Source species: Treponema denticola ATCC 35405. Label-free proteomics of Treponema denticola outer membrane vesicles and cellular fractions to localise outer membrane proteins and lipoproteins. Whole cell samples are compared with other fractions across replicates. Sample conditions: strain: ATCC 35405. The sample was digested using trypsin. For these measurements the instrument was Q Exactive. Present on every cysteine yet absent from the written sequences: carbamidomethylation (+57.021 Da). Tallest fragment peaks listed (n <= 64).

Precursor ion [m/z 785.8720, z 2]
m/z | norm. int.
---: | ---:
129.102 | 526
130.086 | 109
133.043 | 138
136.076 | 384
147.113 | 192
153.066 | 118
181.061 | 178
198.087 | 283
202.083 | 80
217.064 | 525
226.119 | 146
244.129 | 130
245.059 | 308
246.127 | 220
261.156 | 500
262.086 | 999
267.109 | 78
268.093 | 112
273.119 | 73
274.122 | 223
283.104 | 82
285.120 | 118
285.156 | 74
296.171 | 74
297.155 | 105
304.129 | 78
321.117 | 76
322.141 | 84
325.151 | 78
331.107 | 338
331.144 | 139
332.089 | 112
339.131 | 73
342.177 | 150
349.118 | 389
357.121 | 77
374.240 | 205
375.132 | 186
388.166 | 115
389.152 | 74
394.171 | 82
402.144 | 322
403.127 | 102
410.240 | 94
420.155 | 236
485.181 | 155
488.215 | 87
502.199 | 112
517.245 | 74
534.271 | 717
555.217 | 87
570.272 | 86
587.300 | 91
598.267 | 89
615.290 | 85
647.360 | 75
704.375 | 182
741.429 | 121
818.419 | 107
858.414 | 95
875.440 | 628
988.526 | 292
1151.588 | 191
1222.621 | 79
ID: M(ox)NSAYIGNGICINK (99%)
Elemental formula: C65H107N19O22S2 | Mass error: +1.0 ppm | Cleavages seen: 12 of 13 | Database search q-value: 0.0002 | Protein's organism: Treponema denticola | Measured neutral mass: 1569.729 Da | Residues whose order the peaks leave open: M1-N2
Fragment annotation: y1-H2O at 129.102 | y1-NH3 at 130.086 | immonium C(cam) at 133.043 | immonium Y at 136.076 | y1 at 147.113 | b2-CH4SO at 198.087 | NS internal at 202.083 | y2-NH3 at 244.129 | b2-NH3 at 245.059 | IC-CO internal at 246.127 | y2 at 261.156 | b2 at 262.086 | NSA internal at 273.119 | IC internal at 274.122 | b3-CH4SO at 285.120 | IGN internal at 285.156 | SAY-H2O internal at 304.129 | SAY internal at 322.141 | b3-H2O at 331.107 | GIC internal at 331.144 | b3-NH3 at 332.089 | IGNG internal at 342.177 | b3 at 349.118 | y3 at 374.240 | CIN internal at 388.166 | b4-H2O at 402.144 | b4-NH3 at 403.127 | b4 at 420.155 | y4-NH3 at 517.245 | y4 at 534.271 | y5 at 647.360 | y6 at 704.375 | y7 at 818.419 | y8-NH3 at 858.414 | y8 at 875.440 | y9 at 988.526 | y10 at 1151.588 | y11 at 1222.621